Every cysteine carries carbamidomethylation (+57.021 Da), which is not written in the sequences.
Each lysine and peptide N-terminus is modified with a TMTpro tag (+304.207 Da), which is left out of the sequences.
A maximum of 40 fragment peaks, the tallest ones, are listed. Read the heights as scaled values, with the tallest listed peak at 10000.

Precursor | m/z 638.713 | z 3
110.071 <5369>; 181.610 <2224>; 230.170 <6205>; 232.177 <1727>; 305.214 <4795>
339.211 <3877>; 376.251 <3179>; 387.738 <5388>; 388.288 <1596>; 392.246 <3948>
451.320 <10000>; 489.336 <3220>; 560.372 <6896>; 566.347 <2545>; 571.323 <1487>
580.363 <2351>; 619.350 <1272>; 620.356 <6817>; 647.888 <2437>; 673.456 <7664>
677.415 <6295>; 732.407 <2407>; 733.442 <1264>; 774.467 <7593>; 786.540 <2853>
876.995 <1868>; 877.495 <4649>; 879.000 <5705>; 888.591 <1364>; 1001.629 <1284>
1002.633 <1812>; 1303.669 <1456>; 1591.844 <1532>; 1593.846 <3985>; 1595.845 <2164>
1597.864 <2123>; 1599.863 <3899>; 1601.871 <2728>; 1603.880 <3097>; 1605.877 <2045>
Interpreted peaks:
* 451.320 = y1 +K
* 580.363 = y2 +E
* 392.246 = b1 +S
* 733.442 = b4 +IID
* 732.407 = b10++
* 110.071 = Imm-H
* 305.214 = tag ion
Peptide: SIIDHLLTHEK
Assignment confidence: 0.80
Other candidates: SIDIHLLTHEK - 0.05
Neutral mass: 1913.117 Da

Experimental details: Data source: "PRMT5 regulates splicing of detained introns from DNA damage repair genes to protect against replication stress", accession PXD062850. Organism: Homo sapiens. The sample: material: Merkel cell carcinoma cells. Proteolysis: trypsin. Setup: Orbitrap Eclipse, HCD.